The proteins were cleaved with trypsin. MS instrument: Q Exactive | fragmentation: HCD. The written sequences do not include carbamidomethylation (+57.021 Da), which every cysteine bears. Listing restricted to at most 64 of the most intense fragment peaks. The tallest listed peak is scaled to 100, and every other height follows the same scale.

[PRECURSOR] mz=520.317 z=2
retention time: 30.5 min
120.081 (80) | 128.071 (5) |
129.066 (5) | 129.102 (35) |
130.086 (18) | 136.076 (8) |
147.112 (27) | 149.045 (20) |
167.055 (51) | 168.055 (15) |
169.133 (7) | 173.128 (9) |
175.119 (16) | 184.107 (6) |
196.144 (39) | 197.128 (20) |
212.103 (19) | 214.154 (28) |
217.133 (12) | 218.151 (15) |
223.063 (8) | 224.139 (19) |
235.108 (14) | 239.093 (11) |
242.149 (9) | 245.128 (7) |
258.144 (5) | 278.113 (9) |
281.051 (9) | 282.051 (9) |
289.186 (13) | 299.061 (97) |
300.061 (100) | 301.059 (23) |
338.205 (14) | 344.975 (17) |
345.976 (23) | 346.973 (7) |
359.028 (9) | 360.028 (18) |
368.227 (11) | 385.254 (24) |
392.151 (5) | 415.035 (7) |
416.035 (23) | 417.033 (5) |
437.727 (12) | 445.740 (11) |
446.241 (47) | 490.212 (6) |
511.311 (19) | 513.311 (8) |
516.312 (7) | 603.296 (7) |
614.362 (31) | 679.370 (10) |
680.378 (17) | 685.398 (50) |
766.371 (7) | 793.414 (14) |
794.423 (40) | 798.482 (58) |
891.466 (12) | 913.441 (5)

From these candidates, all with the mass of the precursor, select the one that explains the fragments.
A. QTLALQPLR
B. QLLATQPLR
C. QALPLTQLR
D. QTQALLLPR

B, peptide QLLATQPLR.

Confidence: 99%
Identified fragments: 175.12 y1, 214.15 a2, 224.14 b2-H2O, 242.15 b2, 338.21 b3-NH3, 368.23 y3-NH3, 385.25 y3, 511.31 p-H2O^2, 513.31 y4, 614.36 y5, 685.40 y6, 798.48 y7